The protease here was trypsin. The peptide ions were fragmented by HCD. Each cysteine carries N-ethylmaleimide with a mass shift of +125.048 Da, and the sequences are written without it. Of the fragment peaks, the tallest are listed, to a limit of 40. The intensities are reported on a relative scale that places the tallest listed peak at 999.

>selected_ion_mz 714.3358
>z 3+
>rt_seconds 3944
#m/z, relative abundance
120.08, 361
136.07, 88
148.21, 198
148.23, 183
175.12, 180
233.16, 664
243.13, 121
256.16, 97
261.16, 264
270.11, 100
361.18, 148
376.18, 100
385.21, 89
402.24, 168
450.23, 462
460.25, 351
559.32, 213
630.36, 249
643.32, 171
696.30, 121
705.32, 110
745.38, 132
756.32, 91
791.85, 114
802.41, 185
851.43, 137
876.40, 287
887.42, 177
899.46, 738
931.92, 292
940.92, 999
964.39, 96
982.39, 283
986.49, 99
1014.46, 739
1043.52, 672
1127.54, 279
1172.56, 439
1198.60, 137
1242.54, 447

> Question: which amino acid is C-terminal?
R (arginine).

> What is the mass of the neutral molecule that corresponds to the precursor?
With 1.00728 as the proton mass, (m/z − 1.00728) × 3 = 2139.986 Da.

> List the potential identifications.
LFESTCHAIDPGDAVVADR
P(correct): 99%

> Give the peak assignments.
y1 175.12 | y3 361.18 | y4 460.25 | y5 559.32 | y6 630.36 | y7 745.38 | y8 802.41 | y9 899.46 | y9++ 450.23 | y12 1198.60 | y16++ 876.40 | y17++ 940.92 | y18++ 1014.46 | b2 261.16 | b10 1242.54 | b13++ 756.32 | b14++ 791.85 | y17-H2O++ 931.92 | a2 233.16 | int. DPG 270.11 | int. DAVV 385.21 | imm F 120.08

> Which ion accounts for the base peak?
That's y17++ at m/z 940.92, in other words the last 17 residues (ESTCHAIDPGDAVVADR), charge 2+.

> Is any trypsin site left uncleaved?
It has none.